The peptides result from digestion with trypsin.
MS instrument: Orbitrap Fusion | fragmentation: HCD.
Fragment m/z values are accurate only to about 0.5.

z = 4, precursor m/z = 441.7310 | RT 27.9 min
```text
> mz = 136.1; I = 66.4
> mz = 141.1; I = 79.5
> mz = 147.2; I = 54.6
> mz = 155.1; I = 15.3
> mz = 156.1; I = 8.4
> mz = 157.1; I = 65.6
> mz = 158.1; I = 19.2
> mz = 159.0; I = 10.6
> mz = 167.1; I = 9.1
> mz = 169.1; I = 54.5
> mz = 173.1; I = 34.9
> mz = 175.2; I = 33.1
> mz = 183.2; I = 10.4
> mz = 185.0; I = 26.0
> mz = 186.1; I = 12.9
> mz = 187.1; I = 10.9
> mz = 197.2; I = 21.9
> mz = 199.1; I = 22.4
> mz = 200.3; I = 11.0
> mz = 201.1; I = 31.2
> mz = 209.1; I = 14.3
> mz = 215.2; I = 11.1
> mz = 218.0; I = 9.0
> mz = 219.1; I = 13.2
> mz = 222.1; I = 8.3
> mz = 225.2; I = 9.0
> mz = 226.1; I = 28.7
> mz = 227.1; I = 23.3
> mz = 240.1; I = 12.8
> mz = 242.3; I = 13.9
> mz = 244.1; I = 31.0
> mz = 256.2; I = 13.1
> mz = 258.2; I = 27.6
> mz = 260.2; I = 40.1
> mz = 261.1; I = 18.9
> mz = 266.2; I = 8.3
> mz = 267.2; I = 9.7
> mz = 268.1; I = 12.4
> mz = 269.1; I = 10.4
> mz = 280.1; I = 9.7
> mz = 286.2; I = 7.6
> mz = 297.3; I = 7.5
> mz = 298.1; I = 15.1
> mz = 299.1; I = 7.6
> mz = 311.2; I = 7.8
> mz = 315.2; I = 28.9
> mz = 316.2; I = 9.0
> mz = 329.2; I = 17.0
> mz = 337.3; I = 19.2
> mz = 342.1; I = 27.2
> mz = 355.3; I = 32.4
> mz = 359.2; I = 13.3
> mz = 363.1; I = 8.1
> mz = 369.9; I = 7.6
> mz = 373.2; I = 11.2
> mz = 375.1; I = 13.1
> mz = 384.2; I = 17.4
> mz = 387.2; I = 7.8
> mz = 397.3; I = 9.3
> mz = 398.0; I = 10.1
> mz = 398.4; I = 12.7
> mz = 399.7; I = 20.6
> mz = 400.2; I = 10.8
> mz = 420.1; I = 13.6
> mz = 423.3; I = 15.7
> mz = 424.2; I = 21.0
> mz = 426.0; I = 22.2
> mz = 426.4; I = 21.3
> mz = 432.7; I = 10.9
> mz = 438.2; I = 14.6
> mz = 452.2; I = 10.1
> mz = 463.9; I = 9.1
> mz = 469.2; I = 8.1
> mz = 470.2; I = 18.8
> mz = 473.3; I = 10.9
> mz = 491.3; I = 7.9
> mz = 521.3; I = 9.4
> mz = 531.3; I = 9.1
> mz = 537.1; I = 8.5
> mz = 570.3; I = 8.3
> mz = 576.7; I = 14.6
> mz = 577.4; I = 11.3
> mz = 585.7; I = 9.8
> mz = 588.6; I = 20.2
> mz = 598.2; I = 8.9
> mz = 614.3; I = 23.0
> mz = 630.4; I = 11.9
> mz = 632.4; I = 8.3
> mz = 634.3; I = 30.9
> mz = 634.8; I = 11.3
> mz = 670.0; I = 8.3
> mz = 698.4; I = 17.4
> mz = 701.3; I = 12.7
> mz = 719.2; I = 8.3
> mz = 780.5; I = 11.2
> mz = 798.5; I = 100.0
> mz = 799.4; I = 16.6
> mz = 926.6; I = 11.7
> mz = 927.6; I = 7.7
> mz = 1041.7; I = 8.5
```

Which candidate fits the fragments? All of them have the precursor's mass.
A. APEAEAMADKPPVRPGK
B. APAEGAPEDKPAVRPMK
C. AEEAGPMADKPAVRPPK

APAEGAPEDKPAVRPMK, listed as B. Tally of matched b and y ions: 14 for A, 22 for B and 7 for C.

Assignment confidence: almost certain, 99%
Peak labels: 141.1 a2; 147.2 y1; 169.1 b2; 222.1 b3-H2O; 240.1 b3; 260.2 y2-H2O; 463.9 y8^2; 521.3 y9^2; 531.3 y4; 630.4 y5; 634.3 y11^2; 670.0 y12^2; 698.4 y13^2; 780.5 y7-H2O; 798.5 y7; 799.4 y7 M+1; 926.6 y8; 927.6 y8 M+1; 1041.7 y9